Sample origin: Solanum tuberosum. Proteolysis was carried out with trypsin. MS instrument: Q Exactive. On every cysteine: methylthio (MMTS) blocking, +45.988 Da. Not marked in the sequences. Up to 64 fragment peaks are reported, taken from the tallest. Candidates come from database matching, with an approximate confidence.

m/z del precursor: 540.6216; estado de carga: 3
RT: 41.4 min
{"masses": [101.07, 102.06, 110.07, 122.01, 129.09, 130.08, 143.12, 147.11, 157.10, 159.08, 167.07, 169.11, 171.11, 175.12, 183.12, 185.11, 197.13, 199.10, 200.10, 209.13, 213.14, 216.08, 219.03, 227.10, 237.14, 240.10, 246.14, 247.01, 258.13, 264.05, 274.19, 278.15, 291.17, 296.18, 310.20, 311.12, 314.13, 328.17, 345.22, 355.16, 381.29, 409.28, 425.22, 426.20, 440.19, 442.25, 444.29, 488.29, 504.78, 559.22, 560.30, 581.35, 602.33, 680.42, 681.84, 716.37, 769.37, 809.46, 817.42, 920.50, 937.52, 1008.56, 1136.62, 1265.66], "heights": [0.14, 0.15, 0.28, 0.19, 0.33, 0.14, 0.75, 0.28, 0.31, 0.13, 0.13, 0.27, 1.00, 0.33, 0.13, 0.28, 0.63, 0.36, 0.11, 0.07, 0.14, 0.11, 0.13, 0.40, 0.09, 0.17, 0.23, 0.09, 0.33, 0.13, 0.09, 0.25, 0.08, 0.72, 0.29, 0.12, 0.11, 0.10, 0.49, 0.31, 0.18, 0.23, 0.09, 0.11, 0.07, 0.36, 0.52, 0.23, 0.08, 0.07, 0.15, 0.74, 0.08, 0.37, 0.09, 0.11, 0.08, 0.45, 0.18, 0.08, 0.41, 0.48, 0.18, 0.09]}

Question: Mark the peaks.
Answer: y1 +R = 175.12, y2 +V = 274.19, y3 +A = 345.22, y4 +V = 444.29, y5 +H = 581.35, y6 +V = 680.42, y7 +E = 809.46, y8 +Q = 937.52, y9 +A = 1008.56, y9²⁺ = 504.78, y10 +Q = 1136.62, y11 +E = 1265.66, b2 +VA = 171.11, y8-NH3 = 920.50, y10-NH3²⁺ = 560.30, y13-H2O²⁺ = 716.37, a2 = 143.12, internal-AS = 159.08, internal-QA = 200.10, internal-PE = 227.10, internal-VH = 237.14, internal-SPE = 314.13, internal-PEQ = 355.16, internal-PEQA = 426.20, imm E = 102.06, imm H = 110.07

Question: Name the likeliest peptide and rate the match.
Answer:
1. VASPEQAQEVHVAVR: 99%

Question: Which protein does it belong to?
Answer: Triosephosphate isomerase, chloroplastic (KY290_004351, A0ABQ7WXK1), residues 246 to 260 (shared; other genes: 1).

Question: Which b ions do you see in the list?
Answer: b2.